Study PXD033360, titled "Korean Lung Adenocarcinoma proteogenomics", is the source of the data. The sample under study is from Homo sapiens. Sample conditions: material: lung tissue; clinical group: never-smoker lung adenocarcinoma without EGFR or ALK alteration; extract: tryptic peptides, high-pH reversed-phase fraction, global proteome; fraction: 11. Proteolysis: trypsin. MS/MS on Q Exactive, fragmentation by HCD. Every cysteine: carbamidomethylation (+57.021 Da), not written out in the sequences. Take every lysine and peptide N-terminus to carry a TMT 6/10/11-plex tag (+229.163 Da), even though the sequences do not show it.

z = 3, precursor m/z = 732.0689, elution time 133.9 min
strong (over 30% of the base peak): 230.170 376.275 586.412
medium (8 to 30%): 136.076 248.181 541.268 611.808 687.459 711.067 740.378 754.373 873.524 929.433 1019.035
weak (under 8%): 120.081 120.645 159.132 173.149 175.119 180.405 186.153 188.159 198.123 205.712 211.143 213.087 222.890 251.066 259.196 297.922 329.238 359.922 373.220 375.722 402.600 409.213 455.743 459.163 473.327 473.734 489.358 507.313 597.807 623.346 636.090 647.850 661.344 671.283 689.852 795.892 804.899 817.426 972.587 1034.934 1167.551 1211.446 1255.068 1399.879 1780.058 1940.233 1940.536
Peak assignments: 376.275 y1 | 489.358 y2 | 586.412 y3 | 687.459 y4 | 873.524 y6 | 972.587 y7 | 329.238 b1 | 817.426 b5 | 409.213 b5^2+ | 473.734 b6^2+ | 611.808 b8^2+ | 661.344 b9^2+ | 689.852 b10^2+ | 754.373 b11^2+ | 804.899 b12^2+ | 929.433 b6-NH3 | 795.892 b12-H2O^2+ | 211.143 internal-PI | 136.076 imm. Y | 230.170 whole tag
ID: VCGRDEYLVGETPIK [high]
Modified residues: only the fixed ones | Theoretical neutral mass: 2193.1869 Da | Protein match: Phosphatidylinositol 4,5-bisphosphate 3-kinase catalytic subunit gamma isoform (PIK3CG, P48736) | Location: 274-288 | Organism: Homo sapiens | Observed mass: 2193.185 Da | Order taken from the database: C2-D5, Y7-L8